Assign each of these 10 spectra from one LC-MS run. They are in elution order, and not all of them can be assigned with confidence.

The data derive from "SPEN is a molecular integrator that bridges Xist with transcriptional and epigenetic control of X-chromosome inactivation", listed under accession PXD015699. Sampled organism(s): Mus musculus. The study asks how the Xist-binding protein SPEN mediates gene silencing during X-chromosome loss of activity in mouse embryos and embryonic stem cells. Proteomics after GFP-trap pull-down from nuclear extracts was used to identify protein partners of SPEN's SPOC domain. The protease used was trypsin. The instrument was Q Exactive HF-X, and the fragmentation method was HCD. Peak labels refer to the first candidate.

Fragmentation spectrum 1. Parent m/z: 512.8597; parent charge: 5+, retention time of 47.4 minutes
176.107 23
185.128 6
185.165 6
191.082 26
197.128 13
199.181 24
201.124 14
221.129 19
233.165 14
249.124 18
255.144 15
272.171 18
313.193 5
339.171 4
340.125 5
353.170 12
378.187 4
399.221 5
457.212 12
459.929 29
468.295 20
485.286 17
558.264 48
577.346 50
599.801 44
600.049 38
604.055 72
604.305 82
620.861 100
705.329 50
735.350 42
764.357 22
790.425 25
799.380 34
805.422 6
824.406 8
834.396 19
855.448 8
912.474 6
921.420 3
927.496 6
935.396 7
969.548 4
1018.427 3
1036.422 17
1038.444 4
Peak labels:
272.171  y2 +PR
468.295  y4 +PV
577.346  y10 2+
620.861  y11 2+ +S
459.929  y12 3+ +H
790.425  y14 2+ +SD
249.124  b2 +FT
705.329  b6
353.170  b6 2+
255.144  y2-NH3
834.396  b7-H2O
221.129  a2
340.125  internal SDH
457.212  internal RQGD
Call: FTRQGDFESDHSGYVRPLPVPR
Est. probability: 0.90
Modified residues: none
Residues the ladder does not order: F1-T2, R3-D6, F7-E8, S9-D10, G13-L18, P19-V20, P21-R22

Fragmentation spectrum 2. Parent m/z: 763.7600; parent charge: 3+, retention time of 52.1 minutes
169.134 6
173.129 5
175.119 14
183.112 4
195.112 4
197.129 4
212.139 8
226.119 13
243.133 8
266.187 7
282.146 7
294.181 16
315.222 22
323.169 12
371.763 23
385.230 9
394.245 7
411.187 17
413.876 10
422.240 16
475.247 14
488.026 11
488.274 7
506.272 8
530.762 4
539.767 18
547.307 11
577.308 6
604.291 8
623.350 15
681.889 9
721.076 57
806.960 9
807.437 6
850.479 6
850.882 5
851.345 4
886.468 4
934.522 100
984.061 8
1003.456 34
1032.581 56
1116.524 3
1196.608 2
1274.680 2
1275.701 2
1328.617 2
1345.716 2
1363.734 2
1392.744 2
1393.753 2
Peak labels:
175.119  y1 +R
385.230  y6 2+
681.889  y12 2+
806.960  y14 2+ +HI
850.479  y15 2+ +S
934.522  y17 2+ +PA
984.061  y18 2+ +V
1032.581  y19 2+ +P
721.076  y20 3+ +P
226.119  b3 +AGP
323.169  b4 +P
422.240  b5 +V
394.245  a5
169.134  internal PV-CO
195.112  internal PP
197.129  internal PV
294.181  internal PPV
506.272  internal PASHI
577.308  internal PASHIA
Call: AGPPVPASHIAPTPVQPPMIRR
Est. probability: 0.90
Modified residues: none
Residues the ladder does not order: A1-G2, P6-A7, H9-I10, A11-Q16, P17-R21

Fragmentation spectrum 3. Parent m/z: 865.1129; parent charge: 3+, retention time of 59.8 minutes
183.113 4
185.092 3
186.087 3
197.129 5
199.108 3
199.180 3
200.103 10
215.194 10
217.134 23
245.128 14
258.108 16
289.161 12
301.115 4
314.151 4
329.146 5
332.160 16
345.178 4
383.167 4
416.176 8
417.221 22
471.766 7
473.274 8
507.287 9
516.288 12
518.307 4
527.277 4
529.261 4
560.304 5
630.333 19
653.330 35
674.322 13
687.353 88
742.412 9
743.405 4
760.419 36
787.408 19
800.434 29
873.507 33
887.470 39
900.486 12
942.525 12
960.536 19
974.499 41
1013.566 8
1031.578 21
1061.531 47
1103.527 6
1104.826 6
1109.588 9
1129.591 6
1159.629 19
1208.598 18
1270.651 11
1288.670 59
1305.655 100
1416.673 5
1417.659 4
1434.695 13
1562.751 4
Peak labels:
289.161  y2 +NR
417.221  y3 +Q
516.288  y4 +V
630.333  y5 +N
687.353  y6 +G
800.434  y7 +L
887.470  y8 +S
974.499  y9 +S
1061.531  y10 +S
1208.598  y11 +F
1305.655  y12 +P
653.330  y12 2+
1434.695  y13 +E
1562.751  y14 +Q
473.274  b5
560.304  b6 +S
760.419  b8 +TV
873.507  b9 +L
960.536  b10 +S
1031.578  b11 +A
1159.629  b12 +Q
1288.670  b13 +E
1416.673  y13-H2O
1417.659  y13-NH3
199.108  b2-NH3
742.412  b8-H2O
942.525  b10-H2O
471.766  b10-H2O 2+
1013.566  b11-H2O
507.287  b11-H2O 2+
1270.651  b13-H2O
200.103  internal AQ
217.134  internal PF-CO
245.128  internal PF
258.108  internal QE
314.151  internal PFS-H2O
329.146  internal AQE
332.160  internal PFS
345.178  internal SVSA
416.176  internal SAQE
Call: KSVSASTVLSAQEPFSSSLGNVQNR
Est. probability: 0.99
Modified residues: none
Residues the ladder does not order: K1-A5, T7-V8, N24-R25

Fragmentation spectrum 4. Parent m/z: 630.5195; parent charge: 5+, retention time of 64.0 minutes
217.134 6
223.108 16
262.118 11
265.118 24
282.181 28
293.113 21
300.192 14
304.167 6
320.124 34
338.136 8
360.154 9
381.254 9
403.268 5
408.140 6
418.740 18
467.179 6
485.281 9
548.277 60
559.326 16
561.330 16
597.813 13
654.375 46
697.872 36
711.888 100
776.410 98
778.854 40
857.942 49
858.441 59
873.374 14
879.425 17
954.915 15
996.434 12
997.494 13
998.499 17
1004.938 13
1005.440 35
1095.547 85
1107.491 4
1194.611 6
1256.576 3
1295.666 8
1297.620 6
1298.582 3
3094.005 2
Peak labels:
403.268  y3 +KQK
998.499  y8
1095.547  y9 +P
548.277  y9 2+
1194.611  y10 +V
597.813  y10 2+
1295.666  y11 +T
697.872  y12 2+ +V
997.494  b9
1256.576  b12 +GSD
778.854  b15 2+ +AND
282.181  internal SVL-H2O
300.192  internal SVL
320.124  internal DFG
360.154  internal PFD
Call: MKETAHSVLGSDANDVVVTVPFDFGEKQK
Est. probability: 0.90
Modified residues: none
Residues the ladder does not order: M1-L9, G10-D12, A13-D15, F22-E26, K27-K29

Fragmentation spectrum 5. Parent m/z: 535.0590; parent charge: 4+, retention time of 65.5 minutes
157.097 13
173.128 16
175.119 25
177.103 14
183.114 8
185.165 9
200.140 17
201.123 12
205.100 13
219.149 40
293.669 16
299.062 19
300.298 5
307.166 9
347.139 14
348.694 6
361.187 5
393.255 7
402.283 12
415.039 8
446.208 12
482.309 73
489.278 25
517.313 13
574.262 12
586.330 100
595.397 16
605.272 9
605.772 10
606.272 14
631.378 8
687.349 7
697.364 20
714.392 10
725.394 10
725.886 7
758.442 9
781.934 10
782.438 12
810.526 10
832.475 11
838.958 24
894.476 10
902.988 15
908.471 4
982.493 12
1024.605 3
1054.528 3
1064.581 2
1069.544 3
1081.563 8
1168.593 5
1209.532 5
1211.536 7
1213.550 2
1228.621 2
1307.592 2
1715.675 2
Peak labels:
175.119  y1 +R
482.309  y4 +PLP
595.397  y5 +I
810.526  y7 +SK
1024.605  y9 +DV
832.475  y15 2+
361.187  b3 +FVN
1228.621  b11
219.149  a2
Call: FVNIAERSPVDVSKIPLPR
Est. probability: 0.90
Modified residues: none
Residues the ladder does not order: F1-N3, A5-V10, S13-K14, P16-P18

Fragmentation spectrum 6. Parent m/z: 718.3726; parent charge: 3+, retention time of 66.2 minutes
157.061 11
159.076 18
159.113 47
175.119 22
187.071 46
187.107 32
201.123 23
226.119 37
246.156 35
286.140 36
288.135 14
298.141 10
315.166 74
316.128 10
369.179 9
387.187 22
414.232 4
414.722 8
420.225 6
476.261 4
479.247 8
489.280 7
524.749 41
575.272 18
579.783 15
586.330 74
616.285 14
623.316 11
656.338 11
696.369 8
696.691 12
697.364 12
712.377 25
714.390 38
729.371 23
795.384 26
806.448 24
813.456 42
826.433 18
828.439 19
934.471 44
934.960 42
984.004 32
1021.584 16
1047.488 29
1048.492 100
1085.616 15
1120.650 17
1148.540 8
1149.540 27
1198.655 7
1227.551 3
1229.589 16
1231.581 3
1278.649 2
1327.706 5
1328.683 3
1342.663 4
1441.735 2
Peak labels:
175.119  y1 +R
712.377  y11 2+
826.433  y13 2+ +ID
934.471  y15 2+ +SE
623.316  y15 3+
984.004  y16 2+ +V
656.338  y16 3+
187.107  b2 +SV
159.113  a2
Call: SVVSEIDKNIEYMSNLRR
Est. probability: 0.90
Modified residues: none
Residues the ladder does not order: S1-V2, S4-E5, I6-D7, K8-R17

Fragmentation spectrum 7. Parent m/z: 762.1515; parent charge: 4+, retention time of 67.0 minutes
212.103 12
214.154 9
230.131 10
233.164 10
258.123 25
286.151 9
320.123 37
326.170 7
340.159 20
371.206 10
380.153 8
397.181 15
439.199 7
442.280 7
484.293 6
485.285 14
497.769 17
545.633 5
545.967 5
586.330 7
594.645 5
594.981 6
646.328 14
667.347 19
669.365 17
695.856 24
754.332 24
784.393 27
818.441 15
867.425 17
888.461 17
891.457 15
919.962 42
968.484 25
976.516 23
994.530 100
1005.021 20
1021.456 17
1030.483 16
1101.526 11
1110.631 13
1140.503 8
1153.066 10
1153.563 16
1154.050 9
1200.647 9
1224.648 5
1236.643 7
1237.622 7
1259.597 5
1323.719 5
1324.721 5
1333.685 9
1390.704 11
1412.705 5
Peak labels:
1412.705  y12
919.962  y16 2+
968.484  y17 2+ +P
258.123  b2 +AW
371.206  b3 +L
484.293  b4 +L
1110.631  b10
669.365  y6-CH4SO
1237.622  y22-NH3 2+
230.131  a2
Call: AWLLAQGKELPPELSHLDLNSPM[+15.9949]REGK
Est. probability: 0.60

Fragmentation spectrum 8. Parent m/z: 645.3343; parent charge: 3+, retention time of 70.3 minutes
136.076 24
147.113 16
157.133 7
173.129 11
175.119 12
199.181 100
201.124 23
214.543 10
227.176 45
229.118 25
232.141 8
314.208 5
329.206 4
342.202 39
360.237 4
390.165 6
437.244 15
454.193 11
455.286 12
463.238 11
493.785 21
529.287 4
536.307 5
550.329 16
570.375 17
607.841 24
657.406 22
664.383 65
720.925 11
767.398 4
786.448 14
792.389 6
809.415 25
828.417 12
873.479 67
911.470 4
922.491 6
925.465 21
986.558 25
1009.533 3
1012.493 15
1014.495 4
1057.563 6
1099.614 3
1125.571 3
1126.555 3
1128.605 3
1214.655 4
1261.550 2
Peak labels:
147.113  y1 +K
536.307  y4 +LFE
828.417  y6 +YE
925.465  y7 +P
463.238  y7 2+
1012.493  y8 +S
1125.571  y9 +L
437.244  b4
809.415  b8
922.491  b9 +L
1009.533  b10 +S
792.389  b8-NH3
314.208  internal LLS
342.202  internal DLL
390.165  internal PYE
454.193  internal PPSGD
136.076  immonium Y
Call: KNPPSGDLLSPYELFEK
Est. probability: 0.90
Modified residues: none
Residues the ladder does not order: K1-P4, S5-L8, Y12-E13, L14-E16

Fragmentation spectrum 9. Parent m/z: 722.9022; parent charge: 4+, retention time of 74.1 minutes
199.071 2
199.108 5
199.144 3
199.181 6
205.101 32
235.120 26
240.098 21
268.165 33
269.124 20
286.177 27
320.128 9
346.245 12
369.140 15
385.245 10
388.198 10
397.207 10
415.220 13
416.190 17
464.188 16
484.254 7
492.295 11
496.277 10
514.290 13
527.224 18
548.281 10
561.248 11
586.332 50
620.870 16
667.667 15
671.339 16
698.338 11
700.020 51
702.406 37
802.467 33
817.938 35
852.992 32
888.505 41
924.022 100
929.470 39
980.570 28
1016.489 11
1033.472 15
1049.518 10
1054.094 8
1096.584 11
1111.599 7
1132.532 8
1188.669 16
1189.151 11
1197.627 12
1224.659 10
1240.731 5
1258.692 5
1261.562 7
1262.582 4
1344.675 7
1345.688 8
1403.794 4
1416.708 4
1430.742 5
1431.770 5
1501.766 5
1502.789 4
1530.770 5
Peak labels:
346.245  y3 +AKK
1240.731  y11
620.870  y11 2+
1403.794  y12 +Y
702.406  y12 2+
802.467  y14 2+ +SL
852.992  y15 2+ +T
888.505  y16 2+ +A
924.022  y17 2+ +A
980.570  y18 2+ +I
1054.094  y19 2+ +F
286.177  b3 +VSV
385.245  b4 +V
514.290  b5 +E
929.470  b9
268.165  b3-H2O
496.277  b5-H2O
1096.584  b11-NH3
199.144  internal VV
269.124  internal PGN
415.220  internal SVVE
416.190  internal PGNF
Call: VSVVEPGNFIAATSLYSPERIQAIAKK
Est. probability: 0.90
Modified residues: none
Residues the ladder does not order: V1-V3, P6-N8, S14-L15, S17-I24, A25-K27

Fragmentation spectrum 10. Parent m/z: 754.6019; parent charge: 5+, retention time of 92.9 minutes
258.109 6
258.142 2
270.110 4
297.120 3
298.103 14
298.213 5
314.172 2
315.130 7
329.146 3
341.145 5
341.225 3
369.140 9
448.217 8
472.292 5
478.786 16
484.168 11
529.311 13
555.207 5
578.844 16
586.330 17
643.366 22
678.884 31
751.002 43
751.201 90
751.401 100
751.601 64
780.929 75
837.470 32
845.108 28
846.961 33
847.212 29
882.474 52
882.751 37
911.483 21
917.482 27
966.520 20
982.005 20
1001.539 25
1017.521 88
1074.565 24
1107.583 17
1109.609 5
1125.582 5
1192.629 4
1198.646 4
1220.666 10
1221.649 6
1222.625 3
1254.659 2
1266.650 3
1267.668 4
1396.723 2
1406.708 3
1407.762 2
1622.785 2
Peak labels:
478.786  y9 2+
529.311  y10 2+ +T
578.844  y11 2+ +V
643.366  y12 2+ +E
678.884  y13 2+ +A
780.929  y15 2+ +GF
837.470  y16 2+ +L
1001.539  y19 2+ +AEQ
1266.650  y24 2+
882.474  y25 3+ +I
315.130  b3 +QDA
297.120  b3-H2O
298.103  b3-NH3
369.140  b4-NH3
484.168  b5-NH3
555.207  b6-NH3
448.217  b9-NH3 2+
1107.583  b11-NH3
1220.666  b12-NH3
751.002  precursor-H2O 5+
751.201  precursor-NH3 5+
258.109  internal EQ
329.146  internal AEQ
751.401  precursor-NH3 5+ M+1
751.601  precursor-NH3 5+ M+2
Call: QDAADAALRVLIGESEKAEQLGFAEVTPVTGASLRR
Est. probability: 0.90
Modified residues: none
Residues the ladder does not order: Q1-A3, A4-L11, G13-K17, A18-Q20, G22-F23, P28-R36